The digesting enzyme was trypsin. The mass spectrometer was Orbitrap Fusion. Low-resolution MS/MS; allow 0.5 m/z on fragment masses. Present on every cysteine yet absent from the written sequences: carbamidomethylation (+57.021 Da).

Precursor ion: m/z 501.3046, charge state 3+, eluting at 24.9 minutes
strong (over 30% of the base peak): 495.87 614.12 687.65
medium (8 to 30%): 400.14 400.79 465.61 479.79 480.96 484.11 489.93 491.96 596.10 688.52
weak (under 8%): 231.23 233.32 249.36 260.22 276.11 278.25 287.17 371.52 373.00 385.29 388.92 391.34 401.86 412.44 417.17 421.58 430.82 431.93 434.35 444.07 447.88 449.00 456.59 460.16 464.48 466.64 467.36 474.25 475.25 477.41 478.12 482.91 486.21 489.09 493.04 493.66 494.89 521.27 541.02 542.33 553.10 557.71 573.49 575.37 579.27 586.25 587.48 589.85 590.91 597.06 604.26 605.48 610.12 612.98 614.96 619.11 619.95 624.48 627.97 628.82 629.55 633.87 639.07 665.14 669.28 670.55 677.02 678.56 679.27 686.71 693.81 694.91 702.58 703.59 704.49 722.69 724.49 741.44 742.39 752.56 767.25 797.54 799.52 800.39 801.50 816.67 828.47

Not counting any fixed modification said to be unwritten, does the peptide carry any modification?
No modifications to list.

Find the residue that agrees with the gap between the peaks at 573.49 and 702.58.
Measured gap 129.09 versus residue mass 129.04: a match to glutamate (E).

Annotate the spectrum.
573.49 is y5; 702.58 is y6; 799.52 is y7; 400.14 is y7²⁺; 614.12 is y11²⁺; 687.65 is y12²⁺; 575.37 is b5; 703.59 is b6; 465.61 is b8²⁺; 704.49 is b6 iso1; 800.39 is y7 iso1

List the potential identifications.
KFLADKPELLVTK
Estimated confidence: 99%
Alternative assignments: nothing close

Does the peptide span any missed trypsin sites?
1 left uncut: after K1.

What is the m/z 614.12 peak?
The peak at m/z 614.12 is assigned to y11²⁺, which represents the last 11 residues (LADKPELLVTK), charge 2+.

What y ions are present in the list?
y5, y6, y7, y11 and y12.

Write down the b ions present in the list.
b5, b6 and b8.